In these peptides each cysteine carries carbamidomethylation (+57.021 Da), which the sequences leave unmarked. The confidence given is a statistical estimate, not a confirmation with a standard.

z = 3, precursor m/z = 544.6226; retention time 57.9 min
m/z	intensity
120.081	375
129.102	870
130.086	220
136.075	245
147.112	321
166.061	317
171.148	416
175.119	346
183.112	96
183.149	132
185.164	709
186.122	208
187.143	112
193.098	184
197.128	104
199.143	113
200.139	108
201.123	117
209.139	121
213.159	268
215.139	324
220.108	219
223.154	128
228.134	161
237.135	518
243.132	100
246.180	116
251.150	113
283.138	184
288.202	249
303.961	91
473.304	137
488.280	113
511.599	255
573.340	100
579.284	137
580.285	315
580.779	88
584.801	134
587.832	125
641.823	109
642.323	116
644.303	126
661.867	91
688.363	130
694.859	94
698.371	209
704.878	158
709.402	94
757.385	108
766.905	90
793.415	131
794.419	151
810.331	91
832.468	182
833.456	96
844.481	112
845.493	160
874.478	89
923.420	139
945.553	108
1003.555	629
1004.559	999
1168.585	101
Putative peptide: VHINPNSLFDVQVK with a sodium ion in place of a proton (+21.982 Da); the site is not settled, 90%
Observed mass: 1630.846 Da
Assignments:
129.102 y1-H2O
237.135 b2
120.081 imm. F
147.112 y1
580.285 b10++
511.599 y13+++
130.086 y1-NH3
698.371 y12++
473.304 y4
584.801 y10++
209.139 a2
246.180 y2
642.323 y11++ 13C
641.823 y11++
757.385 y6
1168.585 y10
766.905 y13++

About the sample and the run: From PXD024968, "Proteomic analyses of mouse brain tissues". The sample under study is from Mus musculus. Tissue proteins run briefly into an SDS-PAGE gel, single band excised, trypsin digested; label-free shotgun LC-MS/MS on a Q Exactive HF; Mascot search against mouse SwissProt. Protease for the digest: trypsin. Instrument: Q Exactive HF (fragmentation by HCD).